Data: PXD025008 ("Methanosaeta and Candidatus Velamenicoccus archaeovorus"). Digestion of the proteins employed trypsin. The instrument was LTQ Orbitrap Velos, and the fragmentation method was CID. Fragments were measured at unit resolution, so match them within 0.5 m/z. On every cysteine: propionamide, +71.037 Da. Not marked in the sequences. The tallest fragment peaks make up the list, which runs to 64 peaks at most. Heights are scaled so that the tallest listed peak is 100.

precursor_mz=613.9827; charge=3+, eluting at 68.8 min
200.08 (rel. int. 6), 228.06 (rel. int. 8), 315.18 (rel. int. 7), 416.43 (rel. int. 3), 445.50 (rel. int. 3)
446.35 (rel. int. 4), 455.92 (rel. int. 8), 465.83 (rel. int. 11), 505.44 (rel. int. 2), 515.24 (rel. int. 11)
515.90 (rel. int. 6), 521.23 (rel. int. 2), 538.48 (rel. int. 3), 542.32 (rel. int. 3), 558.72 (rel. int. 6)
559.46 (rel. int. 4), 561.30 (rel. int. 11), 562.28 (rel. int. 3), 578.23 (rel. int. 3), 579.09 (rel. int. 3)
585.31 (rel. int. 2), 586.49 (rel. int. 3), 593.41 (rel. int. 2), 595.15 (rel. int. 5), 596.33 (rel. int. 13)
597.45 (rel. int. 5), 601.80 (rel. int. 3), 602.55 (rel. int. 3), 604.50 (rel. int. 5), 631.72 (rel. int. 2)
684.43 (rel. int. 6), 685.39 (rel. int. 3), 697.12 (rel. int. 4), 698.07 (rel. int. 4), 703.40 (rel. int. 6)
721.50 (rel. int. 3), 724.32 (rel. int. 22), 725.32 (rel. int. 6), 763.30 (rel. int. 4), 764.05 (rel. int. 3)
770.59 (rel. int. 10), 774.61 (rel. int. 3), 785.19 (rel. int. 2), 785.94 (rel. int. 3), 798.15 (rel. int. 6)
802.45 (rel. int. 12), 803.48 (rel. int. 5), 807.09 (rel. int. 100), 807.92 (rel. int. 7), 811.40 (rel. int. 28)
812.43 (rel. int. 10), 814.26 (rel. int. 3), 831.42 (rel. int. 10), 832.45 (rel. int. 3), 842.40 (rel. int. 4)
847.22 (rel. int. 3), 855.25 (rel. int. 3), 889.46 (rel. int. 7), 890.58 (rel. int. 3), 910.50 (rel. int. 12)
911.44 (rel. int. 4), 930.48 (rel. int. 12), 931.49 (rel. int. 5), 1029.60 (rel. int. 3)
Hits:
#1 NLPPVYFVVSYDMPAK, confident, 99%
Monoisotopic mass: 1838.9277 Da
Error: -0.8 ppm
Bonds covered: 10 of 15
Neutral mass: 1838.926 Da
Assignments: 228.06: b2+, 315.18: y3+, 446.35: y4+, 455.92: y8++, 465.83: b8++, 505.44: y9++, 515.24: b9++, 521.23: b5+, 561.30: y5+, 562.28: y5+ iso1, 684.43: b6+, 685.39: b6+ iso1, 724.32: y6+, 725.32: y6+ iso1, 807.09: y14++, 811.40: y7+, 812.43: y7+ iso1, 831.42: b7+, 832.45: b7+ iso1, 910.50: y8+, 911.44: y8+ iso1, 930.48: b8+, 931.49: b8+ iso1, 1029.60: b9+